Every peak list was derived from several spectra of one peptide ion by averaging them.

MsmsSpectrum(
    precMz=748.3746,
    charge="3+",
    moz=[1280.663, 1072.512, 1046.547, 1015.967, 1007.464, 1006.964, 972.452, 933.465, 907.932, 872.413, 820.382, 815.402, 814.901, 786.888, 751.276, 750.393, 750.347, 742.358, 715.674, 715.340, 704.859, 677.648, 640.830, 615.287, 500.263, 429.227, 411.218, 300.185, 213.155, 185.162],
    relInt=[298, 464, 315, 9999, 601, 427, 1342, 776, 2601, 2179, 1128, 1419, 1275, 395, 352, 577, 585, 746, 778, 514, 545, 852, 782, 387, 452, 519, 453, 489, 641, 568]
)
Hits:
  VISEADGYQPHLIAPEQGYR | very high, 99%
Mods: none | Calculated monoisotopic mass: 2242.1018 Da | Matched intensity: 94% | Bonds covered: 11 of 19
Assigned peaks: y7 = 820.38; y8 = 933.47; y9 = 1046.55; y11 = 1280.66; y11^2+ = 640.83; y12^2+ = 704.86; y14^2+ = 814.90; y15^2+ = 872.41; y16^2+ = 907.93; y17^2+ = 972.45; y18^2+ = 1015.97; y18^3+ = 677.65; y19^2+ = 1072.51; y19^3+ = 715.34; b2 = 213.16; b3 = 300.19; b4 = 429.23; b5 = 500.26; b6 = 615.29; y18-H2O^2+ = 1006.96; b4-H2O = 411.22; a2 = 185.16; precursor-H2O^3+ = 742.36; y19^3+ M+1 = 715.67; y14^2+ M+1 = 815.40; y18-H2O^2+ M+1 = 1007.46

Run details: Material from Zea mays was analysed. Fragmented by CID.